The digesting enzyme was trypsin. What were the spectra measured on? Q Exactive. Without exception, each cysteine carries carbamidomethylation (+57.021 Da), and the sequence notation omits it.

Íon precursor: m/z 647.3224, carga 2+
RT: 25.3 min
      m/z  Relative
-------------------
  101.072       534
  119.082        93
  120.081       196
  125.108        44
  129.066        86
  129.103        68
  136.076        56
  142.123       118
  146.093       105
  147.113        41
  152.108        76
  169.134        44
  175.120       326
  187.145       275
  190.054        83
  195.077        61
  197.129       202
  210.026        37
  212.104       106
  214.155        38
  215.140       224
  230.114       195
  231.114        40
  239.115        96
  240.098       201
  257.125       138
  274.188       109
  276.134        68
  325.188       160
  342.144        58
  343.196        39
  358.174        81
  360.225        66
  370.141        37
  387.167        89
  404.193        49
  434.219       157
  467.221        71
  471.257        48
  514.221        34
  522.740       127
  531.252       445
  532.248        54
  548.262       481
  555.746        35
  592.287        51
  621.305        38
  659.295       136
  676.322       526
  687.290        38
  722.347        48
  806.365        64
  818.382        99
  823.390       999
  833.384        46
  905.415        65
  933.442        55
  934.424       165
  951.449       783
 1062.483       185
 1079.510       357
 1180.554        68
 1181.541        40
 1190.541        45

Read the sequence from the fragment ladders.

Neutral mass 1292.630 Da (precursor m/z 647.3224, 2+).

From the C-terminus, the y series, with water plus one proton (19.018) as its origin:
y1 175.120: +156.102 = R
y2 274.188: +99.068 = V
y3 434.219: +160.031 = C(+57.02)
y4 548.262: +114.043 = N
y5 676.322: +128.060 = Q
y6 823.390: +147.068 = F
y7 951.449: +128.059 = Q
y8 1079.510: +128.061 = Q
y9 1180.554: +101.044 = T
MH+ - last y ion: 113.08 = L/I

From the N-terminus, the b series, with one proton (1.007) as its origin:
b2 215.140: +214.133 = tentatively L/I + T, order unknown
b3 343.196: +128.056 = Q
b4 471.257: +128.061 = Q

Calculated mass 1292.630 Da; matched peptide LTQQFQNCVR. The masses do not tell L from I, so that choice is not read from the ladders.

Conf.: 99%
Ion assignments:
823.390: y6
951.449: y7
101.072: immonium Q
676.322: y5
548.262: y4
1079.510: y8
175.120: y1
187.145: a2
215.140: b2
197.129: b2-H2O
120.081: immonium F
230.114: internal-TQ
1062.483: y8-NH3
934.424: y7-NH3
325.188: b3-H2O
434.219: y3
257.125: internal-QQ
659.295: y5-NH3
274.188: y2
212.104: internal-TQ-H2O
358.174: internal-TQQ
1180.554: y9
276.134: internal-QF
806.365: y6-NH3
404.193: internal-QQF
471.257: b4
343.196: b3